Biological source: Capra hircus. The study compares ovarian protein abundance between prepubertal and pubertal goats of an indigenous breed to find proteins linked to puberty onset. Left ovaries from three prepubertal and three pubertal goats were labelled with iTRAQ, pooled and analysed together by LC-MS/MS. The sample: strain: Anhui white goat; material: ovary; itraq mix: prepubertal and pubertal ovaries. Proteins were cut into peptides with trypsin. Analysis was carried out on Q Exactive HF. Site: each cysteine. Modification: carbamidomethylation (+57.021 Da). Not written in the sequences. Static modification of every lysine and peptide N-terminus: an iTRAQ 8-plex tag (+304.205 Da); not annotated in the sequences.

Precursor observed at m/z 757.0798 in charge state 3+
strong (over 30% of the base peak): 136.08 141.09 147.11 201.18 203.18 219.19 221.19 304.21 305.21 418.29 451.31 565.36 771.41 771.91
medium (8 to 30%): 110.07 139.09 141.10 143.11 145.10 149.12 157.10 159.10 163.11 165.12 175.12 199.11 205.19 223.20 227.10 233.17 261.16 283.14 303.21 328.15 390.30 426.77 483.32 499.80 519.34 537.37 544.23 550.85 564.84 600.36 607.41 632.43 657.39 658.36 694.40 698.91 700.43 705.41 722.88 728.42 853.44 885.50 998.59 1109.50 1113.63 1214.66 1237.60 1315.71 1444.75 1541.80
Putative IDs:
#1 IFYPETTDIYDRK	0.99
PTMs: only the fixed ones
Monoisotopic mass: 2268.2252 Da
Mass error: -3.3 ppm
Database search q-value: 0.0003
Precursor neutral mass: 2268.218 Da
Stretches of unproven order: T7-D8, Y10-D11
Peaks accounted for: 451.31 y1 | 607.41 y2 | 304.21 y2++ | 885.50 y4 | 998.59 y5 | 499.80 y5++ | 1214.66 y7 | 1315.71 y8 | 658.36 y8++ | 1444.75 y9 | 722.88 y9++ | 1541.80 y10 | 771.41 y10++ | 418.29 b1 | 565.36 b2 | 728.42 b3 | 705.41 y3-NH3 | 390.30 a1 | 537.37 a2 | 700.43 a3 | 328.15 int PET | 136.08 Imm-Y | 771.91 y10++ isotope